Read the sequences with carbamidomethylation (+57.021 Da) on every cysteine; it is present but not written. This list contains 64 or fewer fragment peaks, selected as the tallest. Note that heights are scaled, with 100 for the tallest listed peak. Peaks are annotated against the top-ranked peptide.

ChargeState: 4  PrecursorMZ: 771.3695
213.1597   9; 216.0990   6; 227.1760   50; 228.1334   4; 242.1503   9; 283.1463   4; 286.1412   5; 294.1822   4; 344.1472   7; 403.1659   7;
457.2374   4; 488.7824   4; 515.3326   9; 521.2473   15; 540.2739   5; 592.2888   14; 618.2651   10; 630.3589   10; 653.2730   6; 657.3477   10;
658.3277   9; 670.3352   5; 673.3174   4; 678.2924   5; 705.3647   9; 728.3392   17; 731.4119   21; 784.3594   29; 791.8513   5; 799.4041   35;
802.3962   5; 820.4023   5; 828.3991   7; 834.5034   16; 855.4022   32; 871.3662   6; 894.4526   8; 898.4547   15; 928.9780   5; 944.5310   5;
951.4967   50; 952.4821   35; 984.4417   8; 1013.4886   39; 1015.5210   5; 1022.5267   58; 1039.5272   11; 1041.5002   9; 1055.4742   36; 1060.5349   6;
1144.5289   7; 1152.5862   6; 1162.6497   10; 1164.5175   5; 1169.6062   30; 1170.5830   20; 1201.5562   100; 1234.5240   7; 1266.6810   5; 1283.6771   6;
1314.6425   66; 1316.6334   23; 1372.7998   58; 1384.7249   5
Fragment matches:
515.3326  y4
630.3589  y5 +D
731.4119  y6 +T
894.4526  y7 +Y
951.4967  y8 +G
1022.5267  y9 +A
1169.6062  y10 +F
871.3662  b8
984.4417  b9 +L
1055.4742  b10 +A
1152.5862  y10-NH3
1041.5002  y19-NH3++
Candidate: AEPPQCTSLAWSADGQTLFAGYTDNLIR (good)
Elemental formula: C135H204N36O45S | Precursor error: -0.4 ppm | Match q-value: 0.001 | Protein's organism: Danio rerio | Measured neutral mass: 3081.449 Da

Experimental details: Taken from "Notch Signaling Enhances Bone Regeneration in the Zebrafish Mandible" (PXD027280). The analysed material came from Danio rerio. Homogenized mandible tissue protein (200 µg) digested by FASP with LysC and trypsin, C18 desalted; nanoUPLC 180 min reversed-phase gradient on Q Exactive HF, positive ESI, Top15 data-dependent HCD. The sample: material: regenerating mandible tissue. Proteins were proteolysed with trypsin. Data acquired on Q Exactive HF. The peak lists were processed by MaxQuant, which moves fragments of known charge to their 1+ m/z.